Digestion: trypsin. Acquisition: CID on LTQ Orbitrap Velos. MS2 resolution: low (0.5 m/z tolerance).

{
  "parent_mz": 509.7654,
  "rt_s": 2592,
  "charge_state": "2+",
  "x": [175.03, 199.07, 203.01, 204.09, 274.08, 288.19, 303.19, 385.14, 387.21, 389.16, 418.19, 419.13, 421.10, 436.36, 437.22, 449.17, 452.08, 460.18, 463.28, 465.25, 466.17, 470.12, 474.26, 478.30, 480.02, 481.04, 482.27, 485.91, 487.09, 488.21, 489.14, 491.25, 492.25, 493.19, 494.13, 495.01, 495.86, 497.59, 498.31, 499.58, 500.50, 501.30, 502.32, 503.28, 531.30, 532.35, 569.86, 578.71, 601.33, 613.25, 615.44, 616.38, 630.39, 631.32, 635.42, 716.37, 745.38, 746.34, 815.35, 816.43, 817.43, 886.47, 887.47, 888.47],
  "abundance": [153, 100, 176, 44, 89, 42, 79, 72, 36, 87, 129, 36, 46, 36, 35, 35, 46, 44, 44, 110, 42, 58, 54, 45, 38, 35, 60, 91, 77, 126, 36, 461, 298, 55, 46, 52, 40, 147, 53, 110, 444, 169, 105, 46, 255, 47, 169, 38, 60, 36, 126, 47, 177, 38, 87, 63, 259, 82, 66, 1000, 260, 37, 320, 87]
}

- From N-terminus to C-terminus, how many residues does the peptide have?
  10 residues.

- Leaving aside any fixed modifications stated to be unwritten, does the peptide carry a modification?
  No, none.

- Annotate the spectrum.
  204.09	y2
303.19	y3
418.19	y4
531.30	y5
630.39	y6
745.38	y7
816.43	y8
887.47	y9
203.01	b2
274.08	b3
389.16	b4
488.21	b5
601.33	b6
716.37	b7
815.35	b8
613.25	y6-NH3
470.12	b5-H2O
175.03	a2
460.18	a5
500.50	precursor-H2O²⁺
419.13	y4+i
489.14	b5+i
532.35	y5+i
631.32	y6+i
746.34	y7+i
817.43	y8+i
888.47	y9+i

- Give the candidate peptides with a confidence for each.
  MAADVLDVGK [0.99]

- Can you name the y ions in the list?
  y2, y3, y4, y5, y6, y7, y8 and y9.

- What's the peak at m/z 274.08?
  The m/z 274.08 peak is b3, meaning the first 3 residues (MAA), charge 1+.

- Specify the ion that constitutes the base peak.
  m/z 816.43 is identified as y8, representing the last 8 residues (ADVLDVGK), charge 1+.

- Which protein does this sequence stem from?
  Large ribosomal subunit protein eL19 (rpl19e, A0A558FWF3), residues 10 to 19.